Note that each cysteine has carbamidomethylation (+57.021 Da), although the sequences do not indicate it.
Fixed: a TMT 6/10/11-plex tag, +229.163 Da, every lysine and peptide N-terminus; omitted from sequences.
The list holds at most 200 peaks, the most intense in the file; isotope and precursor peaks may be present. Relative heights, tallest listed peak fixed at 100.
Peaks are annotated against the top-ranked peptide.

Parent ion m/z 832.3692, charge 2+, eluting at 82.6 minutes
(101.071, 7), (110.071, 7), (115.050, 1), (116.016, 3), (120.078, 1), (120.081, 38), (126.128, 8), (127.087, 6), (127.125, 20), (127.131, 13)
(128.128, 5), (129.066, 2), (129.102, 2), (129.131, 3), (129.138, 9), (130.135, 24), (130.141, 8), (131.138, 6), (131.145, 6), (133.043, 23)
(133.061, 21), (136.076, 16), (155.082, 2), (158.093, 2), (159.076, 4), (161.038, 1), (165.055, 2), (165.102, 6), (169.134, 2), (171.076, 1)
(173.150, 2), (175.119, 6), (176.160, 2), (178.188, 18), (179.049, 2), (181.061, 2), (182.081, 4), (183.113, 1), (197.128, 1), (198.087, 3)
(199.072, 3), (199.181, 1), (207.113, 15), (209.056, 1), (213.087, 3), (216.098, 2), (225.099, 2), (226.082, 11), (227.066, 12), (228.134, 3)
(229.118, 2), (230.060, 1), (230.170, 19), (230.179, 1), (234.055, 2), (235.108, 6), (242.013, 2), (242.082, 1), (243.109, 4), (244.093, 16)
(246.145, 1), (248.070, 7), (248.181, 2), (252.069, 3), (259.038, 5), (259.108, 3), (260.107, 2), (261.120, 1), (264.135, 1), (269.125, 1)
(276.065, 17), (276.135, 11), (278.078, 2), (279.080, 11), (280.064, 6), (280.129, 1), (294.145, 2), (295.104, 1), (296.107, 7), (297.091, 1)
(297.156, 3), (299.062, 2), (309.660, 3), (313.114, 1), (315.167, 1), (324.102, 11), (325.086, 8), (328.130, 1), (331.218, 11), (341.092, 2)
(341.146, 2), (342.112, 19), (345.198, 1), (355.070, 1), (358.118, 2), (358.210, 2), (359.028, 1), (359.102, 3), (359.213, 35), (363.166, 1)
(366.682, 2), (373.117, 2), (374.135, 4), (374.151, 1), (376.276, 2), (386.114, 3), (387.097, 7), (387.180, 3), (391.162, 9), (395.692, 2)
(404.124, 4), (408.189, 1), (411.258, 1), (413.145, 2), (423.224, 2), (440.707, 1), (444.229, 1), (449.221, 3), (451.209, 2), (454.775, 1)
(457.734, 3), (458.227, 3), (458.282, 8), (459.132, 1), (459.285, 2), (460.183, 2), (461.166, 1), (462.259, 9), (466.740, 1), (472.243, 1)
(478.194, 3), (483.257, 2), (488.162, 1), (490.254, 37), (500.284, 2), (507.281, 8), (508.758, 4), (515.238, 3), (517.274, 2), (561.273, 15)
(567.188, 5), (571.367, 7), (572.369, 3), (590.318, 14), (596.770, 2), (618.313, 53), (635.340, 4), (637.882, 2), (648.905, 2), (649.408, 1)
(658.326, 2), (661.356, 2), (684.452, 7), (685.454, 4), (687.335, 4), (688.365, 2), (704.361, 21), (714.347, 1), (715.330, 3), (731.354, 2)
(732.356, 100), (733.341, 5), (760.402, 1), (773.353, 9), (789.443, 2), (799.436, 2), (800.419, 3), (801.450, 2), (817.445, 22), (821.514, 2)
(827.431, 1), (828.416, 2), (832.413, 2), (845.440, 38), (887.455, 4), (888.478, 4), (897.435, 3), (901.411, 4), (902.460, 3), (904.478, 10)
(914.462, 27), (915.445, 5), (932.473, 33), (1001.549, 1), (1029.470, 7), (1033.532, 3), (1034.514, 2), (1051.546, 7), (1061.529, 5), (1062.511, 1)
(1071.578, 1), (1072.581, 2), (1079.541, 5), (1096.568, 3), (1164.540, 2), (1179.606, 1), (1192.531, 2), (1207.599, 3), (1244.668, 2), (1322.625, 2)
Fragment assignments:
mz,ion
182.081,y1 +Y
342.112,y2 +C
359.213,b1 +E
490.254,b2 +M
618.313,b3 +Q
732.356,b4 +N
845.440,b5 +L
932.473,b6 +S
1079.541,b7 +F
1207.599,b8 +Q
1322.625,b9 +D
324.102,y2-H2O
567.188,y4-H2O
472.243,b2-H2O
714.347,b4-H2O
715.330,b4-NH3
827.431,b5-H2O
828.416,b5-NH3
914.462,b6-H2O
915.445,b6-NH3
1061.529,b7-H2O
1062.511,b7-NH3
331.218,a1
462.259,a2
590.318,a3
704.361,a4
817.445,a5
904.478,a6
1051.546,a7
1179.606,a8
207.113,int. SF-CO
216.098,int. QD-CO
228.134,int. NL
235.108,int. SF
243.109,int. QN
244.093,int. QD
248.070,int. DC-CO
260.107,int. MQ
276.065,int. DC
276.135,int. FQ
297.156,int. NLS-H2O
315.167,int. NLS
363.166,int. SFQ
374.151,int. MQN
391.162,int. FQD
404.124,int. QDC
478.194,int. SFQD
101.071,Q immonium
120.081,F immonium
133.043,C(cam) immonium
136.076,Y immonium
230.170,whole tag
126.128,tag reporter
127.125,tag reporter
127.131,tag reporter
128.128,tag reporter
129.131,tag reporter
129.138,tag reporter
130.135,tag reporter
130.141,tag reporter
131.138,tag reporter
131.145,tag reporter
Best match: EMQNLSFQDCY
Probability correct: 99%
Theoretical neutral mass: 1662.7221 Da; Cleavages seen: 10 of 10; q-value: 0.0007; Species: Homo sapiens; Residues whose order the peaks leave open: none

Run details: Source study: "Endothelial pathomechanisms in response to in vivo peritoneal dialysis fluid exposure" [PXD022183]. Sampled organism(s): Homo sapiens. Cleavage enzyme: trypsin. Instrument: Q Exactive (fragmentation by HCD).